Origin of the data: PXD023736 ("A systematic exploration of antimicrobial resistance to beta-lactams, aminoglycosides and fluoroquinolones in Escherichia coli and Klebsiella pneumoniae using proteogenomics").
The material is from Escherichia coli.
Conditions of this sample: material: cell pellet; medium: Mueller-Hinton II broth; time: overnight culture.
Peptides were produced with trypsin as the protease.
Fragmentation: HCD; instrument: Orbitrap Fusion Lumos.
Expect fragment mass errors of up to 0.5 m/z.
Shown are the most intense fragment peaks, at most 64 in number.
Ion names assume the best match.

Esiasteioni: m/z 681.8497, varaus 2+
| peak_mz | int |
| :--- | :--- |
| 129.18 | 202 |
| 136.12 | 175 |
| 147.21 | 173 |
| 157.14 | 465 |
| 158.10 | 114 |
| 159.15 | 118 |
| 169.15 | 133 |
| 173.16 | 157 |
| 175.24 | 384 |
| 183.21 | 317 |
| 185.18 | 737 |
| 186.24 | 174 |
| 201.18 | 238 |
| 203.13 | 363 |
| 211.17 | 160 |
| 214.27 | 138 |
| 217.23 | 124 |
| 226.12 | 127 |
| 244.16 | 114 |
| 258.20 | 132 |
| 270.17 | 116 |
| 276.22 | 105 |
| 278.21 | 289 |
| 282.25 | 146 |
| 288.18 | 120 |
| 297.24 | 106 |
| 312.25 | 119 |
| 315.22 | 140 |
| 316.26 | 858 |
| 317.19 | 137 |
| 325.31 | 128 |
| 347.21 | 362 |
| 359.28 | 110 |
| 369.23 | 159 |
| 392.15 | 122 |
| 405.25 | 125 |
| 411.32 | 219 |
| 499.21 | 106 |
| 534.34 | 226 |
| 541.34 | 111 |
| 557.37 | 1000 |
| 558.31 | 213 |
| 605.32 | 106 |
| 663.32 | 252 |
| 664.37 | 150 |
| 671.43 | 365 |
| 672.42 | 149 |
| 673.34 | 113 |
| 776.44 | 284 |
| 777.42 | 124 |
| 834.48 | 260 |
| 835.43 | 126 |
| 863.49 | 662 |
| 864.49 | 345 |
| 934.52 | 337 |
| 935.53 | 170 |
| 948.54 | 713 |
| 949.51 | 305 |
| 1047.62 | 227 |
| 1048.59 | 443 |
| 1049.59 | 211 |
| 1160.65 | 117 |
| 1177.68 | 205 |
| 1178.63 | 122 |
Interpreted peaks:
129.18  y1-H2O
136.12  Y immonium
147.21  y1
175.24  a2
185.18  b2-H2O
203.13  b2
258.20  y2-H2O
276.22  y2
288.18  a3
316.26  b3
347.21  y3
557.37  y5
558.31  y5 isotope
671.43  y6
672.42  y6 isotope
834.48  y7
835.43  y7 isotope
948.54  y8
949.51  y8 isotope
1047.62  y9
1160.65  y10
Sequences that fit: {"SDLVNYNPIAEK": "99%"}
Formula: C60H95N15O21
Mass error: +1.6 ppm
Share of listed intensity explained: 46%
Cleavages seen: 9 of 11
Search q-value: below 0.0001
Source protein: Beta-lactamase (blaCTX-M-15, A0A348AW30)
Measured neutral mass: 1361.685 Da
Order not shown by the fragments: S1-D2, P8-I9